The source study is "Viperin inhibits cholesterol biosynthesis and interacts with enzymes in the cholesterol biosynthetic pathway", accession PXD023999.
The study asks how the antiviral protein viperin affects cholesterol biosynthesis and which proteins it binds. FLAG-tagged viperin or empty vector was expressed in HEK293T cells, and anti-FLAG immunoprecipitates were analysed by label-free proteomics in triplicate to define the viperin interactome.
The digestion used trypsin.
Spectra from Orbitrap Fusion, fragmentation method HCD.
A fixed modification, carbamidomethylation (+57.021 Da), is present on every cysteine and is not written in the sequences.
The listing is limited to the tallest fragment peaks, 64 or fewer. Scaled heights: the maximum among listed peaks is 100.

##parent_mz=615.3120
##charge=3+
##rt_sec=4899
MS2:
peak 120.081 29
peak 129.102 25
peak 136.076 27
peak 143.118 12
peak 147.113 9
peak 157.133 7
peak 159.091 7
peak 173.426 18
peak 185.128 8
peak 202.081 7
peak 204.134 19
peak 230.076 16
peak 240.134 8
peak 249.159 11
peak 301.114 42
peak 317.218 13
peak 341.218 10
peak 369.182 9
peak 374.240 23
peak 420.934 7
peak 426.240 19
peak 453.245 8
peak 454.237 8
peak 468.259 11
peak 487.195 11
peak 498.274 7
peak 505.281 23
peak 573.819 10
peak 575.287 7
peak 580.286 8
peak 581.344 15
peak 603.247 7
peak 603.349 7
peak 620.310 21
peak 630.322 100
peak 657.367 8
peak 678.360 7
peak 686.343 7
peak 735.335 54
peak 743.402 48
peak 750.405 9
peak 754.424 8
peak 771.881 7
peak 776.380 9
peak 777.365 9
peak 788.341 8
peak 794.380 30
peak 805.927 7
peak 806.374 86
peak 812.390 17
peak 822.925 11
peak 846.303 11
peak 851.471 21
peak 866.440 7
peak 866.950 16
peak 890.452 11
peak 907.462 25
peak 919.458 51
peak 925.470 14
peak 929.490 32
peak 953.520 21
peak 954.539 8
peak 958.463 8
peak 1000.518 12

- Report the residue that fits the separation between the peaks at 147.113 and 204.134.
  The observed gap, 57.021, agrees with the residue mass of glycine (G), 57.021.

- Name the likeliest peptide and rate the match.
  1. ESQKPQGGILADDMGLGK [high]

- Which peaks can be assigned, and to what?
  129.102 = y1-H2O, 147.113 = y1, 204.134 = y2, 317.218 = y3, 341.218 = internal GGIL, 369.182 = b7-H2O 2+, 374.240 = y4, 453.245 = internal PQGGI, 454.237 = b9-H2O 2+, 505.281 = y5, 620.310 = y6, 686.343 = y14 2+, 735.335 = y7, 750.405 = y15 2+, 794.380 = b8-H2O, 806.374 = y8, 812.390 = b8, 907.462 = b9-H2O, 919.458 = y9, 925.470 = b9

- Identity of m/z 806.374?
  You are looking at y8 at m/z 806.374, which corresponds to the last 8 residues (ADDMGLGK), charge 1+.

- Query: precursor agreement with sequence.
  Compared with the calculated m/z (615.3121), the error amounts to -0.2 ppm.

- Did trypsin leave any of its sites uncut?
  No missed cleavages.

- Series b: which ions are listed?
  b8 and b9.